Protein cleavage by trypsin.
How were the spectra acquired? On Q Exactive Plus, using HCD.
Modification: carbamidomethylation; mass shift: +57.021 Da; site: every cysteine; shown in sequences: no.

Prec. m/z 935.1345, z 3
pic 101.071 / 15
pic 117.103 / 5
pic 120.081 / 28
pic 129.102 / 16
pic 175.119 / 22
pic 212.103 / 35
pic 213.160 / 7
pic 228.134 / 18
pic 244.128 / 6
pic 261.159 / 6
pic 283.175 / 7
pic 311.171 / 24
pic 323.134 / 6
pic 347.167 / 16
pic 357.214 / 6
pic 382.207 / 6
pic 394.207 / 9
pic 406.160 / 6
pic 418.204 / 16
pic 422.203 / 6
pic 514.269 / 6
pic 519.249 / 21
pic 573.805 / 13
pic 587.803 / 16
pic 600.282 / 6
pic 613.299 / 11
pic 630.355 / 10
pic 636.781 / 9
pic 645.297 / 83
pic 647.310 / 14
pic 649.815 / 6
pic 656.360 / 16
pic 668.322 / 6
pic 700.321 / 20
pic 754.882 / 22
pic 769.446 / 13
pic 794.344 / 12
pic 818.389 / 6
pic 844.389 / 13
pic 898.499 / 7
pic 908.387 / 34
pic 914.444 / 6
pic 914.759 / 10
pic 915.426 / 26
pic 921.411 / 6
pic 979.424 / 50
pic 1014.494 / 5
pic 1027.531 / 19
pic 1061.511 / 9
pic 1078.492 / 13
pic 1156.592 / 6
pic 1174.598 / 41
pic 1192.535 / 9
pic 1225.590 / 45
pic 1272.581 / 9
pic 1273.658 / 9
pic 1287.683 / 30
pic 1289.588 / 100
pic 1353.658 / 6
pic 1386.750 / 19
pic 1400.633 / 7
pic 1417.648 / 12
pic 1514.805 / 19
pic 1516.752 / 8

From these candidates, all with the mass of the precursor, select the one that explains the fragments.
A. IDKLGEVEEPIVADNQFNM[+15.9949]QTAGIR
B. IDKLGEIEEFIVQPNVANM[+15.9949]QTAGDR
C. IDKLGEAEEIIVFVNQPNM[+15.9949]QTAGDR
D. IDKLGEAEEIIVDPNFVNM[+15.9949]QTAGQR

B, namely IDKLGEIEEFIVQPNVANM[+15.9949]QTAGDR.

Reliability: confident
Interpreted peaks: y1 175.119, y3 347.167, y4 418.204, y5 519.249, y6 647.310, y7 794.344, y8 908.387, y9 979.424, y10 1078.492, y11 1192.535, y12 1289.588, y12^2 645.297, y13 1417.648, b3 357.214, b6 656.360, b7 769.446, b9 1027.531, b9^2 514.269, b10 1174.598, b10^2 587.803, b11 1287.683, b12 1386.750, b13 1514.805, y8-CH4SO 844.389, y9-CH4SO 915.426, y10-CH4SO 1014.494, y12-CH4SO 1225.590, y12-CH4SO^2 613.299, y12-NH3^2 636.781, y13-CH4SO 1353.658, y13-H2O^2 700.321, b10-H2O 1156.592, PN internal 212.103, IV internal 213.160, VQ internal 228.134, DK internal 244.128, FI internal 261.159, PNV internal 311.171, PNVA internal 382.207, EEF internal 406.160, immonium Q 101.071, immonium F 120.081